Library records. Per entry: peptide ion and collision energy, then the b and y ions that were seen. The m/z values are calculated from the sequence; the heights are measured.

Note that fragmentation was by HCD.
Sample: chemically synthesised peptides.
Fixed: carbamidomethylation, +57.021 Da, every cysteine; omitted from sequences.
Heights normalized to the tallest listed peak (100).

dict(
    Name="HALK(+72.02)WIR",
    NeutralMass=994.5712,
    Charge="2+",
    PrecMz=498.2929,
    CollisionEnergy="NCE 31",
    mz_array=np.array([175.119, 209.103, 288.203, 322.187, 394.245, 474.282, 522.303, 674.398, 708.383, 787.482, 821.467, 858.520]),
    intensity_array=np.array([70, 84, 11, 13, 3, 7, 10, 33, 15, 100, 8, 81]),
    label=["y1", "b2", "y2", "b3", "y5++", "y3", "b4", "y4", "b5", "y5", "b6", "y6"]
)

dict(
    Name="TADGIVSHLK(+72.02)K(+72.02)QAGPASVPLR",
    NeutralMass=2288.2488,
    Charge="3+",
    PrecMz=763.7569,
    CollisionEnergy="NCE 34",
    mz_array=np.array([173.092, 175.119, 288.119, 288.203, 345.140, 370.227, 385.256, 458.225, 484.324, 571.356, 642.393, 647.854, 739.446, 781.384, 796.468, 823.473, 867.505, 894.468, 995.563, 1001.576, 1059.089, 1094.584, 1094.608, 1195.679, 1294.700, 1395.795, 1508.880, 1550.817]),
    intensity_array=np.array([31, 37, 15, 6, 13, 13, 44, 5, 9, 26, 16, 5, 82, 6, 100, 5, 54, 13, 32, 6, 9, 27, 27, 15, 13, 18, 11, 5]),
    label=["b2", "y1", "b3", "y2", "b4", "y7++", "y3", "b5", "y4", "y5", "y6", "b11++", "y7", "b8", "y8", "y14++", "y9", "b9", "y10", "y18++", "y19++", "b10", "y20++", "y11", "b11", "y12", "y13", "b14"]
)

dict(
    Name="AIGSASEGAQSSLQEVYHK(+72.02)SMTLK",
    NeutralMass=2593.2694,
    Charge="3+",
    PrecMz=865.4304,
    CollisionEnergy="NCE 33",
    mz_array=np.array([147.113, 185.128, 242.150, 260.197, 329.182, 361.245, 492.285, 579.317, 774.908, 779.433, 818.424, 861.940, 916.492, 925.969, 961.488, 989.999, 1054.520, 1079.555, 1098.036, 1133.555, 1177.071, 1178.624, 1205.581, 1307.666, 1435.725, 1548.809, 1635.841, 1722.873]),
    intensity_array=np.array([20, 77, 27, 27, 17, 31, 16, 40, 16, 44, 22, 39, 56, 27, 13, 91, 45, 100, 62, 34, 9, 50, 42, 51, 37, 20, 23, 29]),
    label=["y1", "b2", "b3", "y2", "b4", "y3", "y4", "y5", "y12++", "y6", "y13++", "y14++", "y7", "y15++", "y16++", "y17++", "y18++", "y8", "y19++", "y20++", "y21++", "y9", "y22++", "y10", "y11", "y12", "y13", "y14"]
)

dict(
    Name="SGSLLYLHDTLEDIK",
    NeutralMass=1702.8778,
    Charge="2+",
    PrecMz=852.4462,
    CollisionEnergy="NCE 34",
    mz_array=np.array([145.061, 147.113, 232.093, 260.197, 345.177, 375.224, 458.261, 485.746, 504.266, 542.288, 617.350, 621.324, 623.819, 680.361, 718.398, 734.408, 736.903, 780.419, 808.930, 833.425, 871.467, 970.484, 986.494, 1083.568, 1087.542, 1200.626, 1246.631, 1329.668, 1359.715, 1444.695]),
    intensity_array=np.array([13, 90, 72, 86, 54, 23, 34, 16, 10, 9, 8, 17, 11, 12, 37, 6, 5, 4, 3, 48, 16, 100, 19, 61, 16, 9, 81, 14, 34, 72]),
    label=["b2", "y1", "b3", "y2", "b4", "y3", "b5", "y8++", "y4", "y9++", "y5", "b6", "y10++", "y11++", "y6", "b7", "y12++", "y13++", "y14++", "y7", "b8", "y8", "b9", "y9", "b10", "b11", "y10", "b12", "y11", "b13"]
)

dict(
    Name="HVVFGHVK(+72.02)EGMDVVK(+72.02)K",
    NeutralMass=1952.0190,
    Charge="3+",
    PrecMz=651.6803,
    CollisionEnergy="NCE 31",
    mz_array=np.array([119.071, 147.113, 237.135, 336.203, 339.180, 347.229, 388.714, 424.731, 446.297, 483.271, 488.772, 540.293, 545.366, 553.293, 581.804, 638.844, 647.324, 660.393, 677.352, 704.838, 735.885, 754.372, 776.420, 791.433, 803.906, 809.419, 848.455, 858.953, 908.487, 976.536, 977.497, 1105.579, 1177.613, 1276.682, 1293.641, 1408.668, 1470.762, 1507.736, 1606.805]),
    intensity_array=np.array([1, 67, 100, 14, 66, 90, 5, 3, 22, 10, 32, 36, 19, 9, 14, 1, 1, 8, 27, 73, 6, 25, 18, 10, 3, 10, 31, 48, 21, 3, 39, 2, 20, 9, 2, 3, 3, 2, 1]),
    label=["b2++", "y1", "b2", "b3", "b6++", "y2", "b7++", "y7++", "y3", "b4", "b8++", "b5", "y4", "b9++", "b10++", "y10++", "b11++", "y5", "b6", "b12++", "y12++", "b13++", "b7", "y6", "b14++", "y13++", "y7", "y14++", "y15++", "b8", "y8", "b9", "y9", "y10", "b11", "b12", "y12", "b13", "b14"]
)

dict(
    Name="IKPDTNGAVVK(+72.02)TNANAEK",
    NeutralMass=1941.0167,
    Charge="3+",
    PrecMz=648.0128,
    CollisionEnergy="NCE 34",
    mz_array=np.array([147.113, 242.186, 276.155, 347.193, 363.693, 461.235, 474.243, 523.777, 532.273, 646.315, 747.363, 797.415, 798.423, 896.484, 947.479, 995.552, 1046.548, 1145.616]),
    intensity_array=np.array([23, 12, 9, 11, 5, 16, 11, 9, 20, 36, 100, 32, 18, 41, 66, 16, 46, 14]),
    label=["y1", "b2", "y2", "y3", "b7++", "y4", "y8++", "y9++", "y5", "y6", "y7", "b8", "b15++", "b9", "y8", "b10", "y9", "y10"]
)

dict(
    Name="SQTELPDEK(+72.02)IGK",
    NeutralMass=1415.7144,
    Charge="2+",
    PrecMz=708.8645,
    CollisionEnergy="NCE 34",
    mz_array=np.array([147.113, 204.134, 216.098, 317.146, 317.218, 446.188, 517.334, 601.319, 646.377, 656.325, 858.457, 971.541, 1100.583, 1201.631]),
    intensity_array=np.array([32, 17, 50, 13, 9, 9, 13, 6, 7, 9, 100, 25, 15, 25]),
    label=["y1", "y2", "b2", "b3", "y3", "b4", "y4", "y10++", "y5", "b6", "y7", "y8", "y9", "y10"]
)